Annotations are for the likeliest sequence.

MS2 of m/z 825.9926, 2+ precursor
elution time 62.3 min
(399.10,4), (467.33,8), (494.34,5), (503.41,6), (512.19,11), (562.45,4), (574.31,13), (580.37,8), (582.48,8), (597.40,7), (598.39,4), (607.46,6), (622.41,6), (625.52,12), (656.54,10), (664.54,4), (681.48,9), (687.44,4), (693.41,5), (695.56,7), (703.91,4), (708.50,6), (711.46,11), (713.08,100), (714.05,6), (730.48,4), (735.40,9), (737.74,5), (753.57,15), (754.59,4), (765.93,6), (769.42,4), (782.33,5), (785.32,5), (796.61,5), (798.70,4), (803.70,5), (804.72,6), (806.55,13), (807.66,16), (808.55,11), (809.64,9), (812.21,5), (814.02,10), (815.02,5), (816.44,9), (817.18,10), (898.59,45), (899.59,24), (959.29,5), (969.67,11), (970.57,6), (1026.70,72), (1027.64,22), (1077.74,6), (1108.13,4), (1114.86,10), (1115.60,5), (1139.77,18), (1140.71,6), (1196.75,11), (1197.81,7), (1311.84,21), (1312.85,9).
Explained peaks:
| m/z | ion |
|---|---|
| 494.34 | b5-H2O |
| 503.41 | y5 |
| 574.31 | y6 |
| 597.40 | a6 |
| 607.46 | b6-H2O |
| 625.52 | b6 |
| 656.54 | y15++ or y7-NH3 |
| 664.54 | b7-H2O |
| 713.08 | y16++ |
| 730.48 | y8 |
| 735.40 | b8-H2O |
| 753.57 | b8 |
| 754.59 | b8 M+1 |
| 796.61 | a9 |
| 806.55 | b9-H2O |
| 817.18 | p-H2O++ |
| 898.59 | y10 |
| 899.59 | y10 M+1 |
| 969.67 | y11 |
| 970.57 | y11 M+1 |
| 1026.70 | y12 |
| 1027.64 | y12 M+1 |
| 1077.74 | b12 |
| 1139.77 | y13 |
| 1140.71 | y13 M+1 |
| 1196.75 | y14 |
| 1197.81 | y14 M+1 |
| 1311.84 | y15 |
| 1312.85 | y15 M+1 |
Putative peptide: ILLN[Deamidated]GLGAAPGVASGIVK (confidence 95%)
Molecular formula: C75H131N19O22
Monoisotopic mass: 1649.9716 Da
Neutral mass: 1649.971 Da
Residues whose order the peaks leave open: A9-P10, G11-V12, S14-K18

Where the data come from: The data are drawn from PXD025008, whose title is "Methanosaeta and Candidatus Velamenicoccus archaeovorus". Recorded for this sample: run type: fraction series; organism: Methanosaeta and Candidatus Velamenicoccus archaeovorus (enrichment culture); material: cells; medium: methanogenic medium with limonene as carbon source; fraction: gel slice 02. Protein digestion was performed with trypsin. The instrument in this experiment was LTQ Orbitrap Velos; ions were fragmented by CID. Low-resolution MS/MS; allow 0.5 m/z on fragment masses.